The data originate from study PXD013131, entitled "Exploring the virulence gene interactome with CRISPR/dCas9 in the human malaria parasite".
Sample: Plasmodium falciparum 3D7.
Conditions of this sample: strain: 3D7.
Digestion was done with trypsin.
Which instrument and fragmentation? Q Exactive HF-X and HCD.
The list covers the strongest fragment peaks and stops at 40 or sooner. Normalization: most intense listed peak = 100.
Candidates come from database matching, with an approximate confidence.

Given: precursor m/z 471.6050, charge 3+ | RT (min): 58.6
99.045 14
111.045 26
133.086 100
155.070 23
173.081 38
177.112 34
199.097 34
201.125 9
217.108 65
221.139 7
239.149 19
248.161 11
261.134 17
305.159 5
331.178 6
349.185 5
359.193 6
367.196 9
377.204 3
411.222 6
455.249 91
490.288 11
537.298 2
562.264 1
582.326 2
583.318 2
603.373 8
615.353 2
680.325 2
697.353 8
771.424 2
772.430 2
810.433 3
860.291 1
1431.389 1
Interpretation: DLKPENILLETK (confidence 0.90)
Modifications: none | Elemental formula: C63H109N15O21 | Theoretical neutral mass: 1411.7922 Da | Precursor error: +0.7 ppm | Explained intensity: 11% | Cleavages seen: 5 of 11 | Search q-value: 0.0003 | Protein's organism: Plasmodium falciparum | Precursor neutral mass: 1411.793 Da | Stretches of unproven order: D1-N6, T11-K12
Assignments:
99.045 14 ?
111.045 26 ?
133.086 100 ?
155.070 23 ?
173.081 38 ?
177.112 34 ?
199.097 34 ?
201.125 9 a(2)
217.108 65 ?
221.139 7 ?
239.149 19 ?
248.161 11 y(2)
261.134 17 ?
305.159 5 ?
331.178 6 ?
349.185 5 b(6)++
359.193 6 y(3)-H2O
367.196 9 ?
377.204 3 y(3)
411.222 6 ?
455.249 91 ?
490.288 11 y(4)
537.298 2 ?
562.264 1 ?
582.326 2 ?
583.318 2 ?
603.373 8 y(5)
615.353 2 ?
680.325 2 b(6)-NH3
697.353 8 b(6)
771.424 2 ?
772.430 2 ?
810.433 3 b(7)
860.291 1 ?
1431.389 1 ?